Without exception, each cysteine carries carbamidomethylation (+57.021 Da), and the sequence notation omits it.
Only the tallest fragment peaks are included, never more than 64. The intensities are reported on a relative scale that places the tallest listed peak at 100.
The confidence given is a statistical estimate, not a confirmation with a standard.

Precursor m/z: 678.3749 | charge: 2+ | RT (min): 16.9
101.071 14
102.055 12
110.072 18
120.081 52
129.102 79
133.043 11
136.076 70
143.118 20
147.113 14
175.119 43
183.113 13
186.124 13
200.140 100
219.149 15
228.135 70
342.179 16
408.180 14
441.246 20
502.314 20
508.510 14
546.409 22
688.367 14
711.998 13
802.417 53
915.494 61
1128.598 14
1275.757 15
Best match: NINVLNADAQKR (0.99)
Modified residues: none; Calculated mass: 1354.7317 Da; Protein match: Golgi membrane protein 1 (Golm1, Q91XA2); Taxon: Mus musculus
Labelled peaks: {"101.071": "imm. Q", "175.119": "y1", "200.140": "a2", "228.135": "b2", "342.179": "b3", "441.246": "b4", "502.314": "y4", "688.367": "y6", "802.417": "y7", "915.494": "y8", "1128.598": "y10"}

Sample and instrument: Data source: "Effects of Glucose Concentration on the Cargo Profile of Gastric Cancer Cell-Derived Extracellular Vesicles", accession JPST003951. The biological material was derived from Mus musculus. Sample details: strain: GAN-KP gastric cancer cells; material: extracellular vesicles from conditioned medium. The peptides result from digestion with trypsin. Note that the instrument was Q Exactive.